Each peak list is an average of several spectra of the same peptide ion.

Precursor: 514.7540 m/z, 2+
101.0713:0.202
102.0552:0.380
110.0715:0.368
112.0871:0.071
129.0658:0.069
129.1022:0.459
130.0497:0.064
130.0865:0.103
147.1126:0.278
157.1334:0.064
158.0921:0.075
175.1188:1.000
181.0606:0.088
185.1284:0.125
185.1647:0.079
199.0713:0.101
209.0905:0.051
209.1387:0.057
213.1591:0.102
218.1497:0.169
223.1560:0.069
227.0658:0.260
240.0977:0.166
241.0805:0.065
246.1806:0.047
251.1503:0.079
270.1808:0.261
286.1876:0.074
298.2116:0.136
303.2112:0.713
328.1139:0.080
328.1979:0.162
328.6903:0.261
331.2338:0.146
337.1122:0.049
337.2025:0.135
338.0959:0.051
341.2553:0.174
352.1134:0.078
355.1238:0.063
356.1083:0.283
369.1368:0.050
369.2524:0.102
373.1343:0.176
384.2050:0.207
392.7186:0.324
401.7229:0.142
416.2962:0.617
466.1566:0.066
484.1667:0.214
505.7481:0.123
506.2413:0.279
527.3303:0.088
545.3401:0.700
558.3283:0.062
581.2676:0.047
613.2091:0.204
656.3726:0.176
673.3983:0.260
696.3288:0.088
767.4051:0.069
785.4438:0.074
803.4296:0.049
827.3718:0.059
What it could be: {"Q(pyro)DEQEIKR": "high, 99%"}
Theoretical neutral mass: 1027.4934 Da
Bond coverage: 6 of 7
Protein: Chaperone protein TorD (torD, P36662)
Residues: 99-106
Identified fragments: 101.0713 Q immonium, 102.0552 E immonium, 112.0871 R-NH3 immonium, 158.0921 y1-NH3, 175.1188 y1, 199.0713 a2, 227.0658 b2, 286.1876 y2-NH3, 303.2112 y2, 328.1139 a3, 328.1979 y5-H2O 2+, 328.6903 y5-NH3 2+, 337.2025 y5 2+, 338.0959 b3-H2O, 355.1238 int DEQ-H2O, 356.1083 b3, 373.1343 int DEQ, 392.7186 y6-H2O 2+, 401.7229 y6 2+, 416.2962 y3, 466.1566 b4-H2O, 484.1667 b4, 505.7481 precursor-H2O 2+, 506.2413 precursor-NH3 2+, 527.3303 y4-H2O, 545.3401 y4, 613.2091 b5, 656.3726 y5-NH3, 673.3983 y5

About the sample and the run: Sample source (organism): Escherichia coli. Fragmentation mode: HCD.